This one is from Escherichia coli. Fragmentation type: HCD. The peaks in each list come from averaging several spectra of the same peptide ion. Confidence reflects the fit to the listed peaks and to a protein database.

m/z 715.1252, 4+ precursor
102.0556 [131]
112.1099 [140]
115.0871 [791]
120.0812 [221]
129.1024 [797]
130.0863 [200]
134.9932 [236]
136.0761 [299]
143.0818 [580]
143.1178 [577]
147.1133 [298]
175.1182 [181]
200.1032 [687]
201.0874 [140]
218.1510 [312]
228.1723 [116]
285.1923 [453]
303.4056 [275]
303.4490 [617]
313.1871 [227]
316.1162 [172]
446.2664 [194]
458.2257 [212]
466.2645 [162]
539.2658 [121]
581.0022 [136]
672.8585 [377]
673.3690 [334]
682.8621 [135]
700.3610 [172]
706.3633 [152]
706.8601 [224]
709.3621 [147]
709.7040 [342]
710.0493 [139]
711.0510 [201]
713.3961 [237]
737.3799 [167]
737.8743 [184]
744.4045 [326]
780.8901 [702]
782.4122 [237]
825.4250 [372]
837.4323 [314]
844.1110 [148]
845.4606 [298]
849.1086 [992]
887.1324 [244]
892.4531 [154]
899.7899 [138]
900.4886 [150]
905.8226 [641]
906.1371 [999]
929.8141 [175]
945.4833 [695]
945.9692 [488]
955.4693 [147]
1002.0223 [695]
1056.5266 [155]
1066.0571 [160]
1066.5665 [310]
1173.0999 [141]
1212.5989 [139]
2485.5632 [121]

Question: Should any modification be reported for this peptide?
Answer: No, there is none to report.

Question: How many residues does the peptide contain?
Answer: It contains 27 residues.

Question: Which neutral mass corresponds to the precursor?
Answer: Mass (neutral) 2856.472 Da, computed as (m/z − 1.00728) × 4.

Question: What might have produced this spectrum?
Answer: AAGIAEDVKISELSEGQIDTLRDEVAK [99%]

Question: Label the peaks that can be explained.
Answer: imm. E (102.0556), a2 (115.0871), y1-H2O (129.1024), y1-NH3 (130.0863), b2 (143.0818), y1 (147.1133), b3 (200.1032), internal-AE (201.0874), y2 (218.1510), internal-VK (228.1723), a4 (285.1923), b4 (313.1871), internal-AED (316.1162), y4 (446.2664), internal-QIDT (458.2257), y8^2 (466.2645), y12^2 (672.8585), y12^2 isotope (673.3690), y6-NH3 (700.3610), b8-H2O (709.3621), y19^3 (711.0510), y13^2 (737.3799), y13^2 isotope (737.8743), y14^2 (780.8901), y21^3 (782.4122), y22^3 (825.4250), y15^2 (837.4323), y23^3 (849.1086), y25^3 (905.8226), y17^2 (945.4833), y17^2 isotope (945.9692), b19-NH3^2 (955.4693), y18^2 (1002.0223), y19^2 (1066.0571), y19^2 isotope (1066.5665), y21^2 (1173.0999)

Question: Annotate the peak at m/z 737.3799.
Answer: Peak at m/z 737.3799, assigned y13^2: the last 13 residues (EGQIDTLRDEVAK), charge 2+.

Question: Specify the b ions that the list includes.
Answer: b2, b3 and b4.